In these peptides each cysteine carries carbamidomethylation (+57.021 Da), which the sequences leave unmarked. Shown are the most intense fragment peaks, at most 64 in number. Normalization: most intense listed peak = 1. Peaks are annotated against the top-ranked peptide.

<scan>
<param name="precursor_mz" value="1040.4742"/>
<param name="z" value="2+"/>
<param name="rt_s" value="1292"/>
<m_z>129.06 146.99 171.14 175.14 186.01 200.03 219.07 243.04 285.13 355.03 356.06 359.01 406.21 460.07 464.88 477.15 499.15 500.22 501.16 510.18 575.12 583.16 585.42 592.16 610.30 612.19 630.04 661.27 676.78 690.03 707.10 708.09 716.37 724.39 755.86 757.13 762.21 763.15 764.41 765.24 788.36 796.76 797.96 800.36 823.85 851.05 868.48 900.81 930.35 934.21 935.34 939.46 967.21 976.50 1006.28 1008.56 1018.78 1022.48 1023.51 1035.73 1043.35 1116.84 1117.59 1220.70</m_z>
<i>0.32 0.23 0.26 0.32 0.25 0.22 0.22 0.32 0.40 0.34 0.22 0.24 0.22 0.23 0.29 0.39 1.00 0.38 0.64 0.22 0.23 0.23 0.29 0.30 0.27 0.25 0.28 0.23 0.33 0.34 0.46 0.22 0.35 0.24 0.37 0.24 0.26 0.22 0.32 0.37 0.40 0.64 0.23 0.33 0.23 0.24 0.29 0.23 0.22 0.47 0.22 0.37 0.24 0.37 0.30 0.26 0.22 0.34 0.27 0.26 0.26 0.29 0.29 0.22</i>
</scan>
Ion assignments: y1 (146.99) | y4 (477.15) | y5 (592.16) | y6 (707.10) | y8 (934.21) | y11 (1220.70) | y12^2+ (661.27) | b2 (171.14) | b3 (285.13) | y1-H2O (129.06) | y4-NH3 (460.07) | y5-NH3 (575.12) | b6-NH3 (510.18) | b7-H2O (610.30) | b10-NH3 (930.35) | a6 (499.15) | y6 M+1 (708.09) | y8 M+1 (935.34)
Peptide: GLNAGNTMTSQANIDDGSWK
Assignment confidence: secure, 99%
PTMs: none
Formula: C85H134N26O33S
Calculated mass: 2078.9327 Da
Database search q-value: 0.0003
Observed mass: 2078.934 Da
Order taken from the database: G1-L2, A4-M8, S10-A12, N13-I14, G17-W19

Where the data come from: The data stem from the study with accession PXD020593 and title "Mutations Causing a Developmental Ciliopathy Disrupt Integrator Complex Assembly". The study's record names Drosophila melanogaster and Homo sapiens. Sample details: strain: S2. The protease here was trypsin. Acquired on Orbitrap Fusion. Expect fragment mass errors of up to 0.5 m/z.